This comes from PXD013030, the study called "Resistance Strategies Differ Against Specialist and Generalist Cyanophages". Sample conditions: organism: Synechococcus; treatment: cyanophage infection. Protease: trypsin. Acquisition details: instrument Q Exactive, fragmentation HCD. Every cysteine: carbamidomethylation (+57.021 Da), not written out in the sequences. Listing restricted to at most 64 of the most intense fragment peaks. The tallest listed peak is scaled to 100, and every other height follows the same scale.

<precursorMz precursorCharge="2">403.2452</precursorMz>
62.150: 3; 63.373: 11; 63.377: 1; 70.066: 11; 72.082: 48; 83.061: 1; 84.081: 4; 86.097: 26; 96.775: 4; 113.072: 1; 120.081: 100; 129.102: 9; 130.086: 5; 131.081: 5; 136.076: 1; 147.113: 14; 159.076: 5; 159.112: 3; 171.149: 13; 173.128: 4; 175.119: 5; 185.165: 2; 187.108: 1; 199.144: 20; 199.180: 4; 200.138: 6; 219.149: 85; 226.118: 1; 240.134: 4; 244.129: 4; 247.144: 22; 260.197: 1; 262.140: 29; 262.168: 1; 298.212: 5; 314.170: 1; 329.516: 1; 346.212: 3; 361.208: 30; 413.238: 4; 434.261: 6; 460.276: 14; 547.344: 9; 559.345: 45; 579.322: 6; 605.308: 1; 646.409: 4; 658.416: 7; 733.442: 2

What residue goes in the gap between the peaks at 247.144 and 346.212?
The residue mass of valine (V) is 99.068, which matches the gap of 99.068.

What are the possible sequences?
FVVVVDK [99%]

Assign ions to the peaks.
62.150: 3 [?]; 63.373: 11 [?]; 63.377: 1 [?]; 70.066: 11 [?]; 72.082: 48 [immonium V]; 83.061: 1 [?]; 84.081: 4 [immonium K-NH3]; 86.097: 26 [?]; 96.775: 4 [?]; 113.072: 1 [?]; 120.081: 100 [immonium F]; 129.102: 9 [y1-H2O]; 130.086: 5 [y1-NH3]; 131.081: 5 [?]; 136.076: 1 [?]; 147.113: 14 [y1]; 159.076: 5 [?]; 159.112: 3 [?]; 171.149: 13 [int(VV-CO)]; 173.128: 4 [?]; 175.119: 5 [?]; 185.165: 2 [?]; 187.108: 1 [?]; 199.144: 20 [int(VV)]; 199.180: 4 [?]; 200.138: 6 [?]; 219.149: 85 [a2]; 226.118: 1 [?]; 240.134: 4 [?]; 244.129: 4 [y2-H2O]; 247.144: 22 [b2]; 260.197: 1 [?]; 262.140: 29 [y2]; 262.168: 1 [?]; 298.212: 5 [int(VVV)]; 314.170: 1 [int(VVD)]; 329.516: 1 [?]; 346.212: 3 [b3]; 361.208: 30 [y3]; 413.238: 4 [int(VVVD)]; 434.261: 6 [?]; 460.276: 14 [y4]; 547.344: 9 [?]; 559.345: 45 [y5]; 579.322: 6 [?]; 605.308: 1 [?]; 646.409: 4 [?]; 658.416: 7 [y6]; 733.442: 2 [?]